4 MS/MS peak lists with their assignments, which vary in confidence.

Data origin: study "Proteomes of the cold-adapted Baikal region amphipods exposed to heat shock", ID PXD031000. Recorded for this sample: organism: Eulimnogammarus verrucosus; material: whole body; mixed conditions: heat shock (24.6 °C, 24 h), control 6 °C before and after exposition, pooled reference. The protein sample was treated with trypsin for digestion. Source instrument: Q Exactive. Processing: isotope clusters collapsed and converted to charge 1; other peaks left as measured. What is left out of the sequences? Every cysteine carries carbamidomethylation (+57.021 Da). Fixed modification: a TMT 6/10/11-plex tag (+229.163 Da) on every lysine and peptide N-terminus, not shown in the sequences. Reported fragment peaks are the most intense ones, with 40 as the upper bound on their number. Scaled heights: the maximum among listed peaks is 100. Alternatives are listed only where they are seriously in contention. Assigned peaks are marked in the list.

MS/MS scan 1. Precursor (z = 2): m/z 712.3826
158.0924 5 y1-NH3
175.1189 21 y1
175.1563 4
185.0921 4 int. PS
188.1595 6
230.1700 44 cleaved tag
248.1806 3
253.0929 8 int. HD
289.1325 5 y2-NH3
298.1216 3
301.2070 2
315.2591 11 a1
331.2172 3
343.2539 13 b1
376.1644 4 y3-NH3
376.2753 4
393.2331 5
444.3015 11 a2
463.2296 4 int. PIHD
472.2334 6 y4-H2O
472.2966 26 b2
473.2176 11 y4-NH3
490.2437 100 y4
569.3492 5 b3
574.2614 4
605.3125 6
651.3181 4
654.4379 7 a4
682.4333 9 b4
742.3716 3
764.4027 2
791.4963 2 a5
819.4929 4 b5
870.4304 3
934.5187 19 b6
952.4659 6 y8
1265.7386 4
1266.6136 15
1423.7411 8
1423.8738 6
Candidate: IEPIHDPSMR (0.99)
Modified residues: only the fixed ones; Chemical formula: C59[13C]4H103N16[15N]O18S

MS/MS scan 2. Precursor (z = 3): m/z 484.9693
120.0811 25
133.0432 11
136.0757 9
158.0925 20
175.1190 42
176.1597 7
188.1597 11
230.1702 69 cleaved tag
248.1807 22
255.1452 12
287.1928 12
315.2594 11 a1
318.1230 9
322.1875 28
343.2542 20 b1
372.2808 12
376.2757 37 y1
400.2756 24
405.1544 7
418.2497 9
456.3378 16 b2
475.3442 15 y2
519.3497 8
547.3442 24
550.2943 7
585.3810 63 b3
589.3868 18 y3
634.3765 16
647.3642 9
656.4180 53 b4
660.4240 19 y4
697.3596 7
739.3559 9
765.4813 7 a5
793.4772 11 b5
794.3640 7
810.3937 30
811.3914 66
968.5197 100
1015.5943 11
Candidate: ILEAHANVK (0.99)
Modified residues: only the fixed ones; Chemical formula: C60[13C]8H115N15[15N]2O17

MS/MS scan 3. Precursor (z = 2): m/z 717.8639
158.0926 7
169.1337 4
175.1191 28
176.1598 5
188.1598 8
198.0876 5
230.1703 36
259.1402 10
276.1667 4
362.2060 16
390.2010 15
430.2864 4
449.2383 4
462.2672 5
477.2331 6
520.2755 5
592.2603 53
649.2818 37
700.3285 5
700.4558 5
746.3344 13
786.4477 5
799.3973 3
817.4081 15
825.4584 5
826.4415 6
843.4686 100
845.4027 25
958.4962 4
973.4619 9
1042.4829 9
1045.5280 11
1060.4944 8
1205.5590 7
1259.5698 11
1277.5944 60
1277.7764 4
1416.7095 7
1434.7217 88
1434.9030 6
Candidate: unknown

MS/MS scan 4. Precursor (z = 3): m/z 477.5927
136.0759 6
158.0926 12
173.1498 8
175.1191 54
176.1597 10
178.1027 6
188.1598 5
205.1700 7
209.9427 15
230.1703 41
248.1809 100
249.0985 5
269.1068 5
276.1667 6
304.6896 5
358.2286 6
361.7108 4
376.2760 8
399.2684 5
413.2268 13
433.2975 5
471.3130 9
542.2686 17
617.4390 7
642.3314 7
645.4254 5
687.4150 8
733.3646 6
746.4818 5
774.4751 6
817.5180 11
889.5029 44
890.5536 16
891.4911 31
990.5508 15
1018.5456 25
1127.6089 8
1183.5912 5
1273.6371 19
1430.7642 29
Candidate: unknown